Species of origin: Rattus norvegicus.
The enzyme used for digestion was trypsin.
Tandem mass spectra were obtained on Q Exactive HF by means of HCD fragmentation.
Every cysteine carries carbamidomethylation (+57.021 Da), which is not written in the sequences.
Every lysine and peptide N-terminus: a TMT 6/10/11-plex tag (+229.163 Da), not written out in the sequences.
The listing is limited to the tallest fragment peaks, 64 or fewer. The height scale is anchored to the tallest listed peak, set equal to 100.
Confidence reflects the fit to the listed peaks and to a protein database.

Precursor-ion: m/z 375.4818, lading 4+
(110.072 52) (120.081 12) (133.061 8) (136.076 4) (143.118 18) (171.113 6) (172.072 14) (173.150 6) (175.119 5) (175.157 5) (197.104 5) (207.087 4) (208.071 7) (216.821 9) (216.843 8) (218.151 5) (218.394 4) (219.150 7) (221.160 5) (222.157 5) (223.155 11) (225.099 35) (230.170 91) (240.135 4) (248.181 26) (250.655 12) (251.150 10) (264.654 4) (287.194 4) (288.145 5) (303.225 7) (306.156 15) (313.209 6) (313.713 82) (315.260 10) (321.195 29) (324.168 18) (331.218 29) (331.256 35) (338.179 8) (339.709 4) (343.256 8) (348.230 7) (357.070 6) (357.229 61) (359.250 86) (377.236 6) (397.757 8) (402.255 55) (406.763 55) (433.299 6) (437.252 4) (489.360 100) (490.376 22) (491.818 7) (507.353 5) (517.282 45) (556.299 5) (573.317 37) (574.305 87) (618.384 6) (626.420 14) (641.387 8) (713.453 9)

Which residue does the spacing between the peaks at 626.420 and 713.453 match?
The spacing comes out at 87.033. That corresponds to serine (S), residue mass 87.032.

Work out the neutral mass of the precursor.
That works out to 1497.898 Da: (m/z − 1.00728) × 4.

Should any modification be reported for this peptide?
None to report.

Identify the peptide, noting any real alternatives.
TADGIVSHLK
Match confidence: 0.99

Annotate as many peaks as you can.
immonium H = 110.072, int. GI-CO = 143.118, int. GI = 171.113, int. SH-CO = 197.104, int. SH-H2O = 207.087, int. HL-CO = 223.155, int. SH = 225.099, intact tag = 230.170, int. HL = 251.150, a(1) = 303.225, int. VSH-H2O = 306.156, y(3) 2+ = 313.713, int. VSH = 324.168, b(1) = 331.218, y(4) 2+ = 357.229, y(1)-NH3 = 359.250, y(5)-H2O 2+ = 397.757, b(2) = 402.255, y(5) 2+ = 406.763, int. IVSH = 437.252, y(2) = 489.360, y(7) 2+ = 491.818, b(3) = 517.282, b(4)-H2O = 556.299, b(4) = 574.305, y(3) = 626.420, y(4) = 713.453

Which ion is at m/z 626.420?
mz=626.420; ion=y(3); description=the last 3 residues (HLK), charge 1+